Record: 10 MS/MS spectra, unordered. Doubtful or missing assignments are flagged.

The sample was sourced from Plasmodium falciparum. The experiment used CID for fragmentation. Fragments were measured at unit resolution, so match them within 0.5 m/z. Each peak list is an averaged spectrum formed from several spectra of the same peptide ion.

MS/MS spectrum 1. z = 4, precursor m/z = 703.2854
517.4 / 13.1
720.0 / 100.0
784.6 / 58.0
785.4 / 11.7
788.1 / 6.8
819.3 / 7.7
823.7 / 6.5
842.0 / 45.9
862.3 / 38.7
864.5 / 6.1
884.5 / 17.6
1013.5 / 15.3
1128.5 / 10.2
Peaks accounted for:
720.0 → y11 2+
784.6 → y12 2+
842.0 → y13 2+
819.3 → y19 3+
862.3 → y20 3+
884.5 → b7
1013.5 → b8
1128.5 → b9
788.1 → b19 3+
517.4 → y12-H2O 3+
Assignment: LLEHLYDEDDEDYDDDNDHHHR (confidence 90%)
Formula: C117H160N34O48
Calculated monoisotopic mass: 2809.1124 Da

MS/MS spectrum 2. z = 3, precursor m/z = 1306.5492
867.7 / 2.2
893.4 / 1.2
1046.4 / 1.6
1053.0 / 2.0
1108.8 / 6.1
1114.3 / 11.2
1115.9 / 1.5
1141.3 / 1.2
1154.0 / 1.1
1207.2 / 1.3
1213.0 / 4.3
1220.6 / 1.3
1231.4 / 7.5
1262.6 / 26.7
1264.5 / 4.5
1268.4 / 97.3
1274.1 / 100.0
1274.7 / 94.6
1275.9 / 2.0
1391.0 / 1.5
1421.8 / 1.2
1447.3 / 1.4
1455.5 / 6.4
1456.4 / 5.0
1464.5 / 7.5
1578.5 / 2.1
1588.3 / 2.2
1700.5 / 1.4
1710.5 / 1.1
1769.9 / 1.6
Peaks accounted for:
867.7 → y14 2+
1114.3 → y18 2+
1464.5 → y24 2+
893.4 → b8-H3PO4
1231.4 → b21-H3PO4 2+
1274.1 → precursor-H3PO4 3+
Assignment: ALYDS(+79.97)DMDENTNQLHNNEHHTNQHHANVHHHK (confidence 35%) / ALYDSDMDENT(+79.97)NQLHNNEHHTNQHHANVHHHK (confidence 15%) / something else (confidence 50%)

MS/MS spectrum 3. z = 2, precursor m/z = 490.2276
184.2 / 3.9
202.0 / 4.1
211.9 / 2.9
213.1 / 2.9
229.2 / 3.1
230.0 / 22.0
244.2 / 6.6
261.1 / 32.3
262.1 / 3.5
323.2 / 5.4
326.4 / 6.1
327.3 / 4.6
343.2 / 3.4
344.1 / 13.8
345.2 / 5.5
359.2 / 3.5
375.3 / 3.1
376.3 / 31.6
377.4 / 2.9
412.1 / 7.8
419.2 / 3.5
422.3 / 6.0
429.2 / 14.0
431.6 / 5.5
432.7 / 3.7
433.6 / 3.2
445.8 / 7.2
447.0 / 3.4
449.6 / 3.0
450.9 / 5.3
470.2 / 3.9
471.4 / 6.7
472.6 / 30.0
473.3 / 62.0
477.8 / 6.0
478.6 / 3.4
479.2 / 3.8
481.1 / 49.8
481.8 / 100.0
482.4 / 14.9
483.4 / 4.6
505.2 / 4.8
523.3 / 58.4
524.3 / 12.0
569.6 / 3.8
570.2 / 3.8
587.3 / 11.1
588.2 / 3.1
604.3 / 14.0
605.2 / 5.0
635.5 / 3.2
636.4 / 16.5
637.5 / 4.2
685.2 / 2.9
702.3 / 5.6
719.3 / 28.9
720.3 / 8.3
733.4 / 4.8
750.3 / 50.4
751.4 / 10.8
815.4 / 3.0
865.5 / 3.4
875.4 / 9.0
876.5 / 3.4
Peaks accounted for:
261.1 → y2
376.3 → y3
523.3 → y4
636.4 → y5
750.3 → y6
865.5 → y7
230.0 → b2
344.1 → b3
604.3 → b5
719.3 → b6
244.2 → y2-NH3
359.2 → y3-NH3
505.2 → y4-H2O
733.4 → y6-NH3
213.1 → b2-NH3
587.3 → b5-NH3
702.3 → b6-NH3
815.4 → b7-H2O
202.0 → a2
429.2 → a4
481.1 → precursor-H2O 2+
377.4 → y3 isotope
524.3 → y4 isotope
588.2 → b5-NH3 isotope
605.2 → b5 isotope
637.5 → y5 isotope
720.3 → b6 isotope
751.4 → y6 isotope
Assignment: NDNLFDNK (confidence 99%)
Formula: C41H62N12O16
Calculated monoisotopic mass: 978.4407 Da

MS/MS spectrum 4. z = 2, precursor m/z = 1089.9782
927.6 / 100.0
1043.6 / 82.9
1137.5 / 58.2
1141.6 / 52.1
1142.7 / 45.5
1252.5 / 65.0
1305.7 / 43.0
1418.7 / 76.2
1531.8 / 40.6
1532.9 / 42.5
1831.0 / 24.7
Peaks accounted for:
927.6 → y8
1141.6 → y10
1418.7 → y12
1531.8 → y13
1137.5 → b9
1252.5 → b10
1142.7 → y10 isotope
1532.9 → y13 isotope
Assignment: HNS(+79.97)NDINYVDYSNVGIFK (confidence 85%) / something else (confidence 15%)
Formula: C93H136N25O34P
Calculated monoisotopic mass: 2177.9419 Da

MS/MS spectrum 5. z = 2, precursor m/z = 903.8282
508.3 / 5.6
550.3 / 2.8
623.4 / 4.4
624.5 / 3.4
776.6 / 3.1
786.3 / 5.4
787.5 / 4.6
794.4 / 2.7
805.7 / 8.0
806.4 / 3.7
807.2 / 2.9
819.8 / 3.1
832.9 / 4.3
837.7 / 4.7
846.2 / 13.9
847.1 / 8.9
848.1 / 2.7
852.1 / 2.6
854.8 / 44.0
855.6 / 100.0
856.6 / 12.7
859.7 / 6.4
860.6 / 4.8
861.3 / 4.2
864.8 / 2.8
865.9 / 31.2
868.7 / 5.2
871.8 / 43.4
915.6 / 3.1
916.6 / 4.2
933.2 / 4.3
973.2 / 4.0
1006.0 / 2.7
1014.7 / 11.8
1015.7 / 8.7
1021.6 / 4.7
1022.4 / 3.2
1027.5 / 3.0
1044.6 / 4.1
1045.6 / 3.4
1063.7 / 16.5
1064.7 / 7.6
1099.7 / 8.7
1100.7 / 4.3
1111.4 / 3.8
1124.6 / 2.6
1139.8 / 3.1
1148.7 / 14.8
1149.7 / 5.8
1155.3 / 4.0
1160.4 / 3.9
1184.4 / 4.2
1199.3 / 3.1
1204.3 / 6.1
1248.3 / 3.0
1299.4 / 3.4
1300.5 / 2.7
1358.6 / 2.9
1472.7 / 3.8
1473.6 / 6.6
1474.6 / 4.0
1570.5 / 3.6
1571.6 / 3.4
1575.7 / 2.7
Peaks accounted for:
508.3 → y4
623.4 → y5
786.3 → y6
915.6 → y7
1044.6 → y8
1570.5 → y12
1184.4 → b9
1299.4 → b10
1575.7 → b12
1027.5 → y8-NH3
1472.7 → y12-H3PO4
805.7 → y13-H3PO4 2+
550.3 → b5-H3PO4
794.4 → b7-H3PO4
854.8 → precursor-H3PO4 2+
1045.6 → y8 isotope
1300.5 → b10 isotope
1571.6 → y12 isotope
Assignment: VHDS(+79.97)EDEEYDEFGR (confidence 99%)
Formula: C72H100N19O34P
Calculated monoisotopic mass: 1805.6418 Da

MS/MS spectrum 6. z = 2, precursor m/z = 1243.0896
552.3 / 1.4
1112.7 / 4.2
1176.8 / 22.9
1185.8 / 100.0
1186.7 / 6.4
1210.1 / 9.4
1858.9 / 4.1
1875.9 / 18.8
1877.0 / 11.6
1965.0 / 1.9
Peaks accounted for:
552.3 → y4
1875.9 → y16
1185.8 → y20 2+
1858.9 → y16-NH3
1965.0 → b18-H3PO4
1176.8 → y10-H2O or y20-H2O 2+
1877.0 → y16 isotope
Assignment: NS(+79.97)LSKPQNNNNNNTSLLEYIK (confidence 30%) / NSLS(+79.97)KPQNNNNNNTSLLEYIK (confidence 25%) / something else (confidence 45%)

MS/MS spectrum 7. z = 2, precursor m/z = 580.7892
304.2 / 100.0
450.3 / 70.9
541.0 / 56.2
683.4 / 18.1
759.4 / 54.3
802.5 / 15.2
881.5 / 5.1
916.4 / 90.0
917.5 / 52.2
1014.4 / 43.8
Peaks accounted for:
450.3 → y4
304.2 → b2
1014.4 → b8
759.4 → y7-H3PO4
881.5 → b7-H2O
916.4 → b8-H3PO4
683.4 → a5
917.5 → b8-H3PO4 isotope
Assignment: RFT(+79.97)LLSTDK (confidence 65%) / RFTLLS(+79.97)TDK (confidence 20%) / something else (confidence 15%)

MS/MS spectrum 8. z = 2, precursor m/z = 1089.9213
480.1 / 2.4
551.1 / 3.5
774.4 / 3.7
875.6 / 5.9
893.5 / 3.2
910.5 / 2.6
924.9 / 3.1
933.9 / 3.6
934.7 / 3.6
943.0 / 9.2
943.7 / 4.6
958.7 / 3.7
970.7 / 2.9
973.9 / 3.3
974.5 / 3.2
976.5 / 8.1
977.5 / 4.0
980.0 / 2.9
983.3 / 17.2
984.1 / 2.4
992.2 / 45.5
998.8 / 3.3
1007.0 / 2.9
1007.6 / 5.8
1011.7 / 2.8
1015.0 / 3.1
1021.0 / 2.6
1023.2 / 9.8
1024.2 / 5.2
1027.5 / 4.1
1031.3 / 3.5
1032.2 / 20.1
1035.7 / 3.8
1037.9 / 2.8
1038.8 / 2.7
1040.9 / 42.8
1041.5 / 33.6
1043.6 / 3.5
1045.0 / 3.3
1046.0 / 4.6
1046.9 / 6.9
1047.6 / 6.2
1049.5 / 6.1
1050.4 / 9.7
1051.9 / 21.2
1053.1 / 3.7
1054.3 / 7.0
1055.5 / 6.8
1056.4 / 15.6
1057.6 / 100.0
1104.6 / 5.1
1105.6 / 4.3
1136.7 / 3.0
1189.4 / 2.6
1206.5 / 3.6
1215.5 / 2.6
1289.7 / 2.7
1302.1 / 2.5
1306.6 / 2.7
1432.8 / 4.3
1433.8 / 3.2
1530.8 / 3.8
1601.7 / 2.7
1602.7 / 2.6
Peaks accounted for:
774.4 → y8
875.6 → y9
976.5 → y10
1047.6 → y11
1104.6 → y12
1306.6 → y14
1530.8 → y16
1601.7 → y17
1289.7 → y14-NH3
1432.8 → y16-H3PO4
480.1 → b5-H3PO4
551.1 → b6-H3PO4
1206.5 → b13-H3PO4
1040.9 → precursor-H3PO4 2+
977.5 → y10 isotope
1433.8 → y16-H3PO4 isotope
1602.7 → y17 isotope
Assignment: GAS(+79.97)T(+79.97)TAGS(+79.97)TTGATTGANAVQSK (confidence 45%) / GAS(+79.97)TT(+79.97)AGS(+79.97)TTGATTGANAVQSK (confidence 25%) / GAS(+79.97)T(+79.97)TAGST(+79.97)TGATTGANAVQSK (confidence 5%) / something else (confidence 25%)

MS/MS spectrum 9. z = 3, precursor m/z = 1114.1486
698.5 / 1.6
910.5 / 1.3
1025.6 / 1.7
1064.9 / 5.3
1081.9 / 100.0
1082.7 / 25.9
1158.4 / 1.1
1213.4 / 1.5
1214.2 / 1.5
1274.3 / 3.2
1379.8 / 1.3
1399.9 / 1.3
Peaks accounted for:
698.5 → b6
910.5 → b8
1025.6 → b9
1081.9 → precursor-H3PO4 3+
Assignment: KQVENVPDDKMYEEAHGGVS(+79.97)NDDEEGIQK (confidence 80%) / KQVENVPDDKMY(+79.97)EEAHGGVSNDDEEGIQK (confidence 5%)

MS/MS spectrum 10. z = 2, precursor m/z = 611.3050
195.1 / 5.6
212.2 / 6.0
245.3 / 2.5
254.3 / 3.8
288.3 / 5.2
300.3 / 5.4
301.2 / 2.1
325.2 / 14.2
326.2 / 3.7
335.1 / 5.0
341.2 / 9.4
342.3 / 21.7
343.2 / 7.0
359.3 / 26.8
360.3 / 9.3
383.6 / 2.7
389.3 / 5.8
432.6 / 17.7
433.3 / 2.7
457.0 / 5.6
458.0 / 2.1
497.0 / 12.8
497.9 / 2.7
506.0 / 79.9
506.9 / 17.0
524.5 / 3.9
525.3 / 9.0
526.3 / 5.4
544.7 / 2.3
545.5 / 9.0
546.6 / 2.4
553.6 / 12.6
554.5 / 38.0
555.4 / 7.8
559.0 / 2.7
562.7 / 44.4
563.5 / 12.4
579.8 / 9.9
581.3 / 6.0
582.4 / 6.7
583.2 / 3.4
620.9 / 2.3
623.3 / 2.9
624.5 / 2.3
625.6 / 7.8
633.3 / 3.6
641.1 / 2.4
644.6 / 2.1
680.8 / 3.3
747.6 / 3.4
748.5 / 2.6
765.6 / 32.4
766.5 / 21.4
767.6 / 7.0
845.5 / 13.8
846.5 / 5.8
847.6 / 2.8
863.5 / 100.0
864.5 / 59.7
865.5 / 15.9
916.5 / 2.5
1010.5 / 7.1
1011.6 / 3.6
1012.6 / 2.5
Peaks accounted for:
288.3 → y2
389.3 → y3
863.5 → y7
432.6 → y7 2+
1010.5 → y8
506.0 → y8 2+
554.5 → y9 2+
212.2 → b2
359.3 → b3
623.3 → b5
582.4 → y5-NH3
765.6 → y7-H3PO4
845.5 → y7-H2O
497.0 → y8-H2O 2+
545.5 → y9-H2O 2+
195.1 → b2-NH3
341.2 → b3-H2O
342.3 → b3-NH3
525.3 → b5-H3PO4
916.5 → b8-H2O
562.7 → precursor-H3PO4 2+
360.3 → b3 isotope
864.5 → y7 isotope
1011.6 → y8 isotope
Assignment: NPFPS(+79.97)PLTIR (confidence 85%) / NPFPSPLT(+79.97)IR (confidence 15%)
Formula: C53H85N14O17P
Calculated monoisotopic mass: 1220.5955 Da